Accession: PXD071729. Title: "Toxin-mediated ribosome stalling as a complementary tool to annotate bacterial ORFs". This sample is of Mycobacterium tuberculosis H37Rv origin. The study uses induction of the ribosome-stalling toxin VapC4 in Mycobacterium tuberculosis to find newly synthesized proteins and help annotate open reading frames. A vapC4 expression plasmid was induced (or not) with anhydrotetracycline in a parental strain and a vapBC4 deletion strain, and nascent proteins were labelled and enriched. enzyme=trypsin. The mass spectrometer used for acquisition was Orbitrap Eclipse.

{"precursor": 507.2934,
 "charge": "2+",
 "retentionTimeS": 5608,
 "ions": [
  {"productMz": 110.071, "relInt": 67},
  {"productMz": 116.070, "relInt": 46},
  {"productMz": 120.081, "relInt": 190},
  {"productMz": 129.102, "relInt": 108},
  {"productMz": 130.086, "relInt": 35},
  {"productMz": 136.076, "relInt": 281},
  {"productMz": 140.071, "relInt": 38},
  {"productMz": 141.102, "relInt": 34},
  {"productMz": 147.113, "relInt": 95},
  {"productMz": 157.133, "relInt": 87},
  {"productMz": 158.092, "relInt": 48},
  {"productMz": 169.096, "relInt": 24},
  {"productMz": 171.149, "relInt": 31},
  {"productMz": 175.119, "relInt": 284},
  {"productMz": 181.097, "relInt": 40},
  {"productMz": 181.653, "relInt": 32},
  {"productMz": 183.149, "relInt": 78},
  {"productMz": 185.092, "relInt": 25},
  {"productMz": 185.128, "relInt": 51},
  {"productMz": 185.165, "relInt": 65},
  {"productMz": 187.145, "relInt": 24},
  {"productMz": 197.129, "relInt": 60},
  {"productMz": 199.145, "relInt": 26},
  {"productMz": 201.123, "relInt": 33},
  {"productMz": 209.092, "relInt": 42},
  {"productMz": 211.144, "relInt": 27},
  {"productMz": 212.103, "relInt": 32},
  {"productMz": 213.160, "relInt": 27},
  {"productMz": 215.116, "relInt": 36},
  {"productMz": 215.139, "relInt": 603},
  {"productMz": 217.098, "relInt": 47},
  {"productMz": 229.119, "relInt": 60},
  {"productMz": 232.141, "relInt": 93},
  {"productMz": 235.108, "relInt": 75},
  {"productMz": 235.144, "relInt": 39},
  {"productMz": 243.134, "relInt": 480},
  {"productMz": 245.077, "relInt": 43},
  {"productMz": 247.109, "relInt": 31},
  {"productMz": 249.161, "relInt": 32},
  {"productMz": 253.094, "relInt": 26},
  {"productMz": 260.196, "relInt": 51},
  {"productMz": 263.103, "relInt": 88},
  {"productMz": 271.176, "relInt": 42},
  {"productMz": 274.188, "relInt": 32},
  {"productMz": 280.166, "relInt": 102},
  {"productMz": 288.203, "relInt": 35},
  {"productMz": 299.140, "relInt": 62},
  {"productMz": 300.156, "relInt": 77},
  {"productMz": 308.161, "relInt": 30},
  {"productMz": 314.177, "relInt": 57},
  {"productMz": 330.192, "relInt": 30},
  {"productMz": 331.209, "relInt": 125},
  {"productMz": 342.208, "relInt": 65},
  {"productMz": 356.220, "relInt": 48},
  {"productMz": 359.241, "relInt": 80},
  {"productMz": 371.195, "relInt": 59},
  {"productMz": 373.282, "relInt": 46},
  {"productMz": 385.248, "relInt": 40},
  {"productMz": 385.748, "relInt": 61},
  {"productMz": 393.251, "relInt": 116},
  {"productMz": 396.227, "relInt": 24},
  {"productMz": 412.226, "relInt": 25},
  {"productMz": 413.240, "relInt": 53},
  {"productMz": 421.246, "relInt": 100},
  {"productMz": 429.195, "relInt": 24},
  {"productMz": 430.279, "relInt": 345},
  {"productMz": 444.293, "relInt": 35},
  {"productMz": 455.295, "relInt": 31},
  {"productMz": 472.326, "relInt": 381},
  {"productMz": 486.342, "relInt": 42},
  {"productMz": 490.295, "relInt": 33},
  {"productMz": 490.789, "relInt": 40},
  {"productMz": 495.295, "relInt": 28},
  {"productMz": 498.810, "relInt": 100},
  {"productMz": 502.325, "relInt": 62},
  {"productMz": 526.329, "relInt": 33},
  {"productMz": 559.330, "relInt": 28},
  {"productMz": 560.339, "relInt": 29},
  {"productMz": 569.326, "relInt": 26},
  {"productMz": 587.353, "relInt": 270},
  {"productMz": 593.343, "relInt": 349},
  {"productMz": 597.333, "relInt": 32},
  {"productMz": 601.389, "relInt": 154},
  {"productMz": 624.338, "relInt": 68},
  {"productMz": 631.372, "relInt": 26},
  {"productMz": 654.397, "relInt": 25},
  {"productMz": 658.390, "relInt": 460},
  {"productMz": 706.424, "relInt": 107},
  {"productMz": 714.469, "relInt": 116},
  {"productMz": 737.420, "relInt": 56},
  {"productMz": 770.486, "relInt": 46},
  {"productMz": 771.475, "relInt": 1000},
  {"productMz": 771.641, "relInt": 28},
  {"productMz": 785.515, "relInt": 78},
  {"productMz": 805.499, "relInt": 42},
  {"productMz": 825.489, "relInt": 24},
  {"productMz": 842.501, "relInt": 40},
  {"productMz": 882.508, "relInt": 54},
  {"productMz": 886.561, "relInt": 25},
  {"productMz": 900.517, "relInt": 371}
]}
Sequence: (pyro)-QPVLYVVGR (confident)
Mods: cyclisation to pyroglutamate on the N-terminus
Calculated mass: 1012.5706 Da
Mass error: +1.7 ppm
Matched intensity: 22%
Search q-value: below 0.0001
Species: Mycobacterium tuberculosis
Residues the ladder does not order: Q1-P2
Ions assigned: y(5) 593.343, y(4) 430.279, y(1) 175.119, Y immonium 136.076, y(3) 331.209, a(4) 393.251, y(6) 706.424, a(3) 280.166, b(4) 421.246, y(2) 232.141, y(1)-NH3 158.092, y(7) 805.499, b(2) 209.092, a(2) 181.097, y(2)-NH3 215.116, b(3) 308.161
Probably mixed in: IELADIALR, charge 2, m/z 507.30; its peaks: b(2) 243.134, y(2) 288.203, b(3) 356.220, y(3) 359.241, y(4) 472.326, y(5) 587.353, y(6) 658.390, y(7) 771.475, y(8) 900.517